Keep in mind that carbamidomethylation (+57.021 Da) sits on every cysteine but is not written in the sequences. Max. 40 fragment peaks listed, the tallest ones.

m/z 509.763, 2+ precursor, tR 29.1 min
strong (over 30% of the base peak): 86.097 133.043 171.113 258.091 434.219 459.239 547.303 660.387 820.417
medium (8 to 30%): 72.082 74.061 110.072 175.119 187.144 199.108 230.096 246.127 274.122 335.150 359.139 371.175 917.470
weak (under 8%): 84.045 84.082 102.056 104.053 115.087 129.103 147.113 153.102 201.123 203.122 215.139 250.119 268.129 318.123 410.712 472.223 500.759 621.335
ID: TPCILVCR
How sure: almost certain
PTMs: only the fixed ones
Chemical formula: C42H75N13O12S2
Monoisotopic mass: 1017.5100 Da
Bond coverage: 7 of 7
Neutral mass: 1017.511 Da
Order not fixed by the main ion series: none
Fragment annotation: 72.08 is imm(V), 74.06 is a1, 86.10 is imm(L/I), 133.04 is imm(C(cam)), 171.11 is a2, 175.12 is y1, 199.11 is b2, 230.10 is internal-PC-28, 246.13 is internal-CI-28, 258.09 is internal-PC, 274.12 is internal-CI, 318.12 is y2-17, 335.15 is y2, 359.14 is b3, 371.18 is internal-PCI, 410.71 is y6(2+), 434.22 is y3, 459.24 is y7(2+), 472.22 is b4, 500.76 is precursor-18(2+), 547.30 is y4, 660.39 is y5, 820.42 is y6, 917.47 is y7

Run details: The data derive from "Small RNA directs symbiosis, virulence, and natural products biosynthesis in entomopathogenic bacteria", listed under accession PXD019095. The sample was sourced from Photorhabdus laumondii. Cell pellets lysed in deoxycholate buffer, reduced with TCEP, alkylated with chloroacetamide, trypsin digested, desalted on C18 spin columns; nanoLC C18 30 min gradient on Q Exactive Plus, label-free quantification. The proteins were cleaved with trypsin.